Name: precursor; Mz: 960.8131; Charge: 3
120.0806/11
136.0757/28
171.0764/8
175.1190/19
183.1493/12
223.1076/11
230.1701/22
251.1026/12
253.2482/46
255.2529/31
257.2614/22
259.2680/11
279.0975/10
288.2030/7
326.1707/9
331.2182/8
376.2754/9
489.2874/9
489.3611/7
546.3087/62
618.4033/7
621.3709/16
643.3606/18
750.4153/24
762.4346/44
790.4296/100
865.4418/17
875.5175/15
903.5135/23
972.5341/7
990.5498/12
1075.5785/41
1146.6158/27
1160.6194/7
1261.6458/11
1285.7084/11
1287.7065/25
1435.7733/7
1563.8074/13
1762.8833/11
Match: (+229.16)-TTGGPFISTSYDYDAPIDEYGIIR, very strong
Formula: C128[13C]4H195N28[15N]O43
Calculated mass: 2879.4068 Da
Bond coverage: 15 of 23
Protein match: Beta-galactosidase (KIW84_076119, A0A9D4VVH3)
Location: 323-346
Observed mass: 2879.417 Da
Matched peaks:
m/z 175.1190: y1
m/z 288.2030: y2
m/z 621.3709: y5
m/z 750.4153: y6
m/z 865.4418: y7
m/z 1075.5785: y9
m/z 1146.6158: y10
m/z 1261.6458: y11
m/z 331.2182: b1
m/z 489.2874: b3
m/z 546.3087: b4
m/z 643.3606: b5
m/z 790.4296: b6
m/z 903.5135: b7
m/z 990.5498: b8
m/z 972.5341: b8-18
m/z 1160.6194: b10-18
m/z 762.4346: a6
m/z 875.5175: a7
m/z 223.1076: int(SY-28)
m/z 251.1026: int(SY)
m/z 279.0975: int(YD)
m/z 326.1707: int(PID)
m/z 120.0806: Imm-F
m/z 136.0757: Imm-Y
m/z 230.1701: whole tag

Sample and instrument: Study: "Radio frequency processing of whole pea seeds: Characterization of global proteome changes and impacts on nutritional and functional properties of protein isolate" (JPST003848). Species: Lathyrus oleraceus subsp. oleraceus. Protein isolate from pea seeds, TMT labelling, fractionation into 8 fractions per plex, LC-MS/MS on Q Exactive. Sample conditions: material: seed protein isolate. Proteins were digested with trypsin. Instrument | Q Exactive.